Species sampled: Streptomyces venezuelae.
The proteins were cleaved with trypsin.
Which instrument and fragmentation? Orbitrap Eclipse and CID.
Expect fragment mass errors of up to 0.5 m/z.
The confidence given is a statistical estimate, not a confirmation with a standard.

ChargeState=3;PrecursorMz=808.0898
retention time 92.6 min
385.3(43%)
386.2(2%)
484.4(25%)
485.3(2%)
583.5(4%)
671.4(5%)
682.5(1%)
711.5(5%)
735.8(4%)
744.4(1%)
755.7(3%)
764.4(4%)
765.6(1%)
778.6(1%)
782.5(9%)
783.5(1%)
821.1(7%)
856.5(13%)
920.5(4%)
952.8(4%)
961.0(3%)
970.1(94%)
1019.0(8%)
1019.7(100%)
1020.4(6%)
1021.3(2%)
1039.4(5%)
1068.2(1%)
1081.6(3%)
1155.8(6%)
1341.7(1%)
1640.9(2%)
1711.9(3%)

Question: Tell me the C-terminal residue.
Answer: R, arginine.

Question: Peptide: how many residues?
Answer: 18 amino acid residues.

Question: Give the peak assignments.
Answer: 385.3 = y(3) | 484.4 = y(4) | 711.5 = y(6) | 782.5 = y(7) | 952.8 = y(9) | 1081.6 = y(10) | 682.5 = b(3) | 1155.8 = b(7) | 1341.7 = b(8) | 671.4 = b(8)^2 | 735.8 = b(9)^2 | 764.4 = b(10)^2 | 1640.9 = b(11) | 1711.9 = b(12) | 856.5 = b(12)^2 | 970.1 = b(14)^2 | 1019.7 = b(15)^2 | 961.0 = b(14)-H2O^2 | 386.2 = y(3)+i | 485.3 = y(4)+i

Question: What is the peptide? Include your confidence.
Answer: [+304.2071]-YDVTDEQWEGLAQVVPLR [0.99]

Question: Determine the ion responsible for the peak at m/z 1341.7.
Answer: The identity of the m/z 1341.7 peak is b(8): the first 8 residues (YDVTDEQW), charge 1+.

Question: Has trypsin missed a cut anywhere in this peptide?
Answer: The peptide contains none.

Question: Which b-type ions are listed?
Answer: b3, b7, b8, b9, b10, b11, b12, b14 and b15.